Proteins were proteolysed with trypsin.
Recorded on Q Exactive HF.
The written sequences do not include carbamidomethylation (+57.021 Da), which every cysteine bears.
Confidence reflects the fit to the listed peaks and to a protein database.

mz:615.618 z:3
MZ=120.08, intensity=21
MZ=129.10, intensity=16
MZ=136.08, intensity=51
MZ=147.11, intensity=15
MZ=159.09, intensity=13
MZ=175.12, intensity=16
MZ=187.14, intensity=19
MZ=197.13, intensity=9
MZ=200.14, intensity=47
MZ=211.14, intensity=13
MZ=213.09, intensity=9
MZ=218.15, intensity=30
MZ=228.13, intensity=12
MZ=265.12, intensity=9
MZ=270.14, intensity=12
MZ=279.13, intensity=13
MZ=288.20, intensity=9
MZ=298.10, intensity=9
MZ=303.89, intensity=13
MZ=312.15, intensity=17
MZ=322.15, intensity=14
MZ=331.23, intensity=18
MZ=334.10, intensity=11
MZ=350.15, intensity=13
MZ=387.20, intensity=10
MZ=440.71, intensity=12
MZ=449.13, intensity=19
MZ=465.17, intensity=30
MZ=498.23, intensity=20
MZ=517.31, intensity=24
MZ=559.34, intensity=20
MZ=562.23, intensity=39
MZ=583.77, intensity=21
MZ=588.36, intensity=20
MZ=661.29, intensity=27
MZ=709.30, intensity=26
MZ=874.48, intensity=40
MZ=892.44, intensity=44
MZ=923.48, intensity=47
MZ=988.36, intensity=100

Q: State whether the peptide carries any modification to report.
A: Yes. The peptide carries the following: oxidation on M10.

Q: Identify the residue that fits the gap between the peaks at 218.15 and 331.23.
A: The difference is 113.08, which corresponds to leucine or isoleucine (L/I), residue mass 113.08.

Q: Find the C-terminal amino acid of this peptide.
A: Lysine, i.e. K.

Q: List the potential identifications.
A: YWDPVYEDAM[+15.9949]DLIAK (confidence 0.99)

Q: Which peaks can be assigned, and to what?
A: 136.08 immonium Y, 200.14 y2-18, 892.44 y8, 562.23 b4, 218.15 y2, 465.17 b3, 661.29 b5, 583.77 y10-18^2, 559.34 y5, 449.13 internal DAM[+15.9949]D, 331.23 y3, 312.15 internal DPV, 129.10 y1-18, 147.11 y1, 322.15 a2, 350.15 b2, 159.09 immonium W, 334.10 internal DAM[+15.9949]

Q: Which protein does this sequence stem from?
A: Citrate synthase (PPAR00522_LOCUS15355, A0A6U0X887, Polytomella parva), residues 196 to 210.